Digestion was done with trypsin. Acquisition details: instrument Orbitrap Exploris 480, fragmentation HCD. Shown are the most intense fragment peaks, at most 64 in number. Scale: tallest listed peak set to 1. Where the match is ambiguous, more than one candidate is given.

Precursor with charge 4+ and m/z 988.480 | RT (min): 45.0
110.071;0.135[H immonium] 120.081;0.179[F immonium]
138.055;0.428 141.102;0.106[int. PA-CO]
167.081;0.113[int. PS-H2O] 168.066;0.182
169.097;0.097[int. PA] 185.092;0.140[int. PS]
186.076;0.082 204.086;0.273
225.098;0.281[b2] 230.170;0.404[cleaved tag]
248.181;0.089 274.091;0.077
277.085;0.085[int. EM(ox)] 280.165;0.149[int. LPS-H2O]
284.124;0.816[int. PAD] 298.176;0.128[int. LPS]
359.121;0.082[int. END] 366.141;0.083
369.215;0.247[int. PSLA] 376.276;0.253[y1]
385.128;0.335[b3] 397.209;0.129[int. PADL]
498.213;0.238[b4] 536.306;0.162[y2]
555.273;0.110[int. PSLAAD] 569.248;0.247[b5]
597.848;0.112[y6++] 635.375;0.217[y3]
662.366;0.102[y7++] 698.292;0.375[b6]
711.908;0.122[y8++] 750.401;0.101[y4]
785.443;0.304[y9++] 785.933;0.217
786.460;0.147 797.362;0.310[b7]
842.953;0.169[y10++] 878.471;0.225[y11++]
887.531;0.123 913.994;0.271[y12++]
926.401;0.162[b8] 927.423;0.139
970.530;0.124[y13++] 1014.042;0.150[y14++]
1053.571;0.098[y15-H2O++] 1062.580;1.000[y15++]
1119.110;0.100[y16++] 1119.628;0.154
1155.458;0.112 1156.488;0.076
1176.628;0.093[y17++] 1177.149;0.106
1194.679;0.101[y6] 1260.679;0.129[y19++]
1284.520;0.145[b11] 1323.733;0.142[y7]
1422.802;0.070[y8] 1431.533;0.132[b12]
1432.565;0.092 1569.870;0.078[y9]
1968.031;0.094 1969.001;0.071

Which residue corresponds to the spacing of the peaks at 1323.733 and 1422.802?
The distance between the peaks is 99.069, which fits the residue mass of valine (V), 99.068.

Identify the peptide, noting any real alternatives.
SHC(cam)IAEVENDEM(ox)PADLPSLAADFVESK(tmt)DVC(cam)K(tmt)
Certainty: 0.98

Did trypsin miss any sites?
The sequence shows 1: after K27.

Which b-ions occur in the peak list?
b2, b3, b4, b5, b6, b7, b8, b11 and b12.